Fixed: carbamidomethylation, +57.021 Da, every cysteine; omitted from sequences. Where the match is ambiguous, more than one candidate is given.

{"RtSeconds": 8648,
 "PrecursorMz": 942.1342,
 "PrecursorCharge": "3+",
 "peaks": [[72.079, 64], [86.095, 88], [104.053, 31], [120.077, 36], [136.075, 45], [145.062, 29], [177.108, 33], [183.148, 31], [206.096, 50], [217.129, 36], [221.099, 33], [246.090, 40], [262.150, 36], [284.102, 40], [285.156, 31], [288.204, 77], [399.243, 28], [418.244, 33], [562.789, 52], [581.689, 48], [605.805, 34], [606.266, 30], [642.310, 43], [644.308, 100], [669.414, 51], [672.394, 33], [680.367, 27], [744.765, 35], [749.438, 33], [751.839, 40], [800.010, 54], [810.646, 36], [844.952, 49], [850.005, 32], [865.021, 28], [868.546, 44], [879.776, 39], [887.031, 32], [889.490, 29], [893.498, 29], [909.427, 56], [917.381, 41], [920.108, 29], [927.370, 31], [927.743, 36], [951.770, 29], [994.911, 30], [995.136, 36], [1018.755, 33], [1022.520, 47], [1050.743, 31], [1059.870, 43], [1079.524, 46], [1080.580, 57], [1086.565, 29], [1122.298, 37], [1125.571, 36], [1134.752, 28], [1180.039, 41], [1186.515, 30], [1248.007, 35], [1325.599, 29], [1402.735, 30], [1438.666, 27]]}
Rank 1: DVHLILGMMNYVLDMGLEDTEFLR
Reliability: strong
Also possible: nothing close
Error: +5.7 ppm
Explained intensity: 27%
Backbone bonds with an ion: 8 of 23
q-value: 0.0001
Protein: Dimethyl sulfoxide reductase (dmsA, I3R6N6)
Position in protein: 287-310
Residues the ladder does not order: D1-N10, D14-M15, E18-F22, L23-R24
Interpreted peaks: 72.079 [imm V], 86.095 [imm L/I], 104.053 [imm M], 136.075 [imm Y], 288.204 [y2], 418.244 [y3-NH3], 562.789 [b10 2+], 644.308 [b11 2+], 909.427 [y7], 1022.520 [y8], 1079.524 [y9], 1325.599 [y11], 1438.666 [y12]

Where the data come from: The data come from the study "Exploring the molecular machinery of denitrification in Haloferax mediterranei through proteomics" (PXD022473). Derived from Haloferax mediterranei ATCC 33500. Sample details: strain: R-4 (ATCC 33500); material: membrane fraction (detergent micelles); genotype: wild type; treatment: anaerobic with 50 mM nitrate (denitrifying); time: 6 days anaerobic incubation; medium: 20% salt water with 0.5% yeast extract; extract: Triton X-100 solubilised membrane proteins; method: reversed-phase peptide LC, positive ESI QTOF, Auto MS/MS. The protease here was trypsin. Peptide fragmentation: CID.